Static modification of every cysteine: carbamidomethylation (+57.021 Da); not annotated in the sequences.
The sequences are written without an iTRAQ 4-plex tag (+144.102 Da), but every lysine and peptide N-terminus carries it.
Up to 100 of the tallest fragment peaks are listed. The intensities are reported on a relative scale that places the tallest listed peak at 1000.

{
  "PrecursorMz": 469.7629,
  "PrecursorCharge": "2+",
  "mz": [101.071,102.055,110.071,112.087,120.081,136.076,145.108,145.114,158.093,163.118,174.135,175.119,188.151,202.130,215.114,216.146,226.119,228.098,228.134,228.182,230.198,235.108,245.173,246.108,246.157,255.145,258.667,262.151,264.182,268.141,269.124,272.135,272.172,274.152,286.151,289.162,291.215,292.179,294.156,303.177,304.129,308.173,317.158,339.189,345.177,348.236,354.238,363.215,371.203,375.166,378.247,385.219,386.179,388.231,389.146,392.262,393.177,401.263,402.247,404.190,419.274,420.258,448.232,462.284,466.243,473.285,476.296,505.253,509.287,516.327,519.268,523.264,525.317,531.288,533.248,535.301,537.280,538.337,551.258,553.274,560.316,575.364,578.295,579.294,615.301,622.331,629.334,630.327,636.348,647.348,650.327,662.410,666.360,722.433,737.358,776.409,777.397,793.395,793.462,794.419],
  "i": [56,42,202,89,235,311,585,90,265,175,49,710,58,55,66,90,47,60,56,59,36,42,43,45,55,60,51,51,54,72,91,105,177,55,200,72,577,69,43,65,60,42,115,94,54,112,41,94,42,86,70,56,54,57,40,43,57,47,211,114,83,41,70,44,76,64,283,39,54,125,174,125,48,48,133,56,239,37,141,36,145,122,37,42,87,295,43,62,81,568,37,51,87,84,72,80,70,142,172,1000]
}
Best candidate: FSSAVQR
Assignment confidence: high, 99%
Calculated mass: 937.5103 Da
Mass error: +1.0 ppm
Explained intensity: 36%
Bonds covered: 6 of 6
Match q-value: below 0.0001
Precursor neutral mass: 937.511 Da
What each peak is: [(101.071, "Imm-Q"), (112.087, "Imm-R-NH3"), (120.081, "Imm-F"), (145.108, "cleaved tag"), (158.093, "y1-NH3"), (175.119, "y1"), (228.098, "SSA-H2O internal"), (246.108, "SSA internal"), (264.182, "a1"), (286.151, "y2-NH3"), (292.179, "b1"), (303.177, "y2"), (345.177, "SSAV internal"), (385.219, "y3-NH3"), (402.247, "y3"), (448.232, "b3-H2O"), (466.243, "b3"), (473.285, "y4"), (509.287, "a4"), (519.268, "b4-H2O"), (537.280, "b4"), (560.316, "y5"), (629.334, "y6-H2O"), (630.327, "y6-NH3"), (636.348, "b5"), (647.348, "y6")]

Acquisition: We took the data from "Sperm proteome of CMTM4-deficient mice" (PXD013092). The sample was obtained from Mus musculus. Conditions of this sample: material: sperm; itraq mix: Cmtm4 knockout and wild type. Proteins were digested with trypsin. The peptides were measured on Q Exactive.